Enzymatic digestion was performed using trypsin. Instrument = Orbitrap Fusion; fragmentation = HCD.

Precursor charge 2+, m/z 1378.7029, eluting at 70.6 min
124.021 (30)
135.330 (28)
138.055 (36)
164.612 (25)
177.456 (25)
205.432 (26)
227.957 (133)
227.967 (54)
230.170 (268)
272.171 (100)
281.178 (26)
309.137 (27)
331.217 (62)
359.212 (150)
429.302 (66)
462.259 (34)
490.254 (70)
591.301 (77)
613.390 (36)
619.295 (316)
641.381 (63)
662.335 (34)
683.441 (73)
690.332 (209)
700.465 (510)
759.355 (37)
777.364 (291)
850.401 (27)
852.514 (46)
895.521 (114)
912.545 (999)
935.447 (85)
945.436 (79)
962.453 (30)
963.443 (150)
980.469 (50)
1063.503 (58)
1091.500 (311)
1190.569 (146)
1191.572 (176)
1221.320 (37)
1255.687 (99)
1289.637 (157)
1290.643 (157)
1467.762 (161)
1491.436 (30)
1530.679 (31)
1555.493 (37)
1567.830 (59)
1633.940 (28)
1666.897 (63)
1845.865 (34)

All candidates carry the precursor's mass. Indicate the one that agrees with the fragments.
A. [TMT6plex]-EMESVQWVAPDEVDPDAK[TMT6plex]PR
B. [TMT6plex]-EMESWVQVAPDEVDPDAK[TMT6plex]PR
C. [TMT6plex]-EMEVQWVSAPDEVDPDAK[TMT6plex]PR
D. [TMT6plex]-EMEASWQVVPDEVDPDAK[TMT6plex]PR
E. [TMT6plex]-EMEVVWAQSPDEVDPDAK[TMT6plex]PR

Option D. Counting the matched b and y ions gives 9 for A, 9 for B, 9 for C, 14 for D and 9 for E.

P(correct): 0.99
Peak identities:
y2 272.17
y4 700.47
y6 912.55
y9 1255.69
y11 1467.76
b1 359.21
b2 490.25
b3 619.30
b4 690.33
b5 777.36
b6 963.44
b7 1091.50
b8 1190.57
b9 1289.64
y4-NH3 683.44
y6-NH3 895.52
b5-H2O 759.36
b6-H2O 945.44
a1 331.22
a2 462.26
a3 591.30
a4 662.34
a6 935.45
a7 1063.50
internal AK[TMT6plex] 429.30
internal PDAK[TMT6plex] 641.38
cleaved tag 230.17
b8 M+1 1191.57
b9 M+1 1290.64